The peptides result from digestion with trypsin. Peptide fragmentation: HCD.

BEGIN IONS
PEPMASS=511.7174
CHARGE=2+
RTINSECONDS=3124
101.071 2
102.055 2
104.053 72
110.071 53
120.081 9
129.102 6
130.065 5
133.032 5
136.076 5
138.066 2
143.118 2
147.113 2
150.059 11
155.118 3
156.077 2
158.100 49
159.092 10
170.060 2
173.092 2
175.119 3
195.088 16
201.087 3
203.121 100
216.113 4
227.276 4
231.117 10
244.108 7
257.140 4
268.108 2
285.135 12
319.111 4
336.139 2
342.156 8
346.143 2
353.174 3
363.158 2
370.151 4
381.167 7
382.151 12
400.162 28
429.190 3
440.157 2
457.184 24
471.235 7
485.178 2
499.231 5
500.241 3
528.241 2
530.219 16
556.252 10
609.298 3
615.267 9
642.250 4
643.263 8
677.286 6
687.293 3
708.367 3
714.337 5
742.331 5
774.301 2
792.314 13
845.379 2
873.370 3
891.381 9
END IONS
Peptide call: MVDFHGWM
Probability correct: 99%
Formula: C47H63N11O11S2; Calculated mass: 1021.4150 Da; Matched intensity: 70%; Precursor neutral mass: 1021.420 Da; Peptide ends: one end was not made by the enzyme; Residues whose order the peaks leave open: H5-G6
Labelled peaks: 150.059 = y1; 336.139 = y2; 530.219 = y4; 677.286 = y5; 792.314 = y6; 891.381 = y7; 231.117 = b2; 346.143 = b3; 687.293 = b6; 873.370 = b7; 774.301 = y6-H2O; 203.121 = a2; 845.379 = a7; 195.088 = internal HG; 216.113 = internal GW-CO; 244.108 = internal GW; 257.140 = internal FH-CO; 285.135 = internal FH; 342.156 = internal FHG; 381.167 = internal HGW; 400.162 = internal DFH; 457.184 = internal DFHG; 499.231 = internal VDFH; 104.053 = M immonium; 110.071 = H immonium; 120.081 = F immonium; 159.092 = W immonium